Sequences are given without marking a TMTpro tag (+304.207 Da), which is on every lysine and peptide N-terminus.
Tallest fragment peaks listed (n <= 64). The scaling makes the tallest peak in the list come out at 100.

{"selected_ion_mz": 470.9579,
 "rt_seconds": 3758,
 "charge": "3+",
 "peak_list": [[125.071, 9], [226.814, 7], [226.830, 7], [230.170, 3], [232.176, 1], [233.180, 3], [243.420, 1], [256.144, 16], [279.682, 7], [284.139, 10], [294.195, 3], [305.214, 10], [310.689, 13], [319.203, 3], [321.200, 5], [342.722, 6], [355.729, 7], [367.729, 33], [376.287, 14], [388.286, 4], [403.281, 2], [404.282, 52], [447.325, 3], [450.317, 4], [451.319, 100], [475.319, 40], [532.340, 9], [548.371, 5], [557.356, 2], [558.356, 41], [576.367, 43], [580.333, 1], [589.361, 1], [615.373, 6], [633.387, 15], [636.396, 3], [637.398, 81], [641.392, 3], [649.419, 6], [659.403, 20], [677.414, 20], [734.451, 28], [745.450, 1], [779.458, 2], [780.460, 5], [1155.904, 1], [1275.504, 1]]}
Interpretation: VATTPWK [99%]
PTMs: only the fixed ones | Molecular formula: C54[13C]14H109N11[15N]4O16 | Calculated mass: 1409.8528 Da | Error: -0.6 ppm | Explained intensity: 82% | Cleavages seen: 6 of 6 | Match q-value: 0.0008 | Organism: Bdellovibrio bacteriovorus | Measured neutral mass: 1409.852 Da | Residues whose order the peaks leave open: none
Fragment ions: 256.14 -> int PW-28; 284.14 -> int PW; 305.21 -> intact tag; 310.69 -> y2-17(2+); 319.20 -> y2(2+); 367.73 -> y3(2+); 376.29 -> a1; 404.28 -> b1; 447.33 -> a2; 451.32 -> y1; 475.32 -> b2; 548.37 -> a3; 558.36 -> b3-18; 576.37 -> b3; 637.40 -> y2; 649.42 -> a4; 659.40 -> b4-18; 677.41 -> b4; 734.45 -> y3

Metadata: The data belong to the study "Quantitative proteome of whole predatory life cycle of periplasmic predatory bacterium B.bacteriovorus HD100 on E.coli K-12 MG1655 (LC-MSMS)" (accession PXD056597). Sample organism: Bdellovibrio bacteriovorus HD100. Sample conditions: strain: HD100 and K-12 MG1655; material: cell pellet; genotype: wild type; medium: Ca/HEPES buffer. The peptides result from digestion with trypsin. The instrument was Orbitrap Fusion Lumos.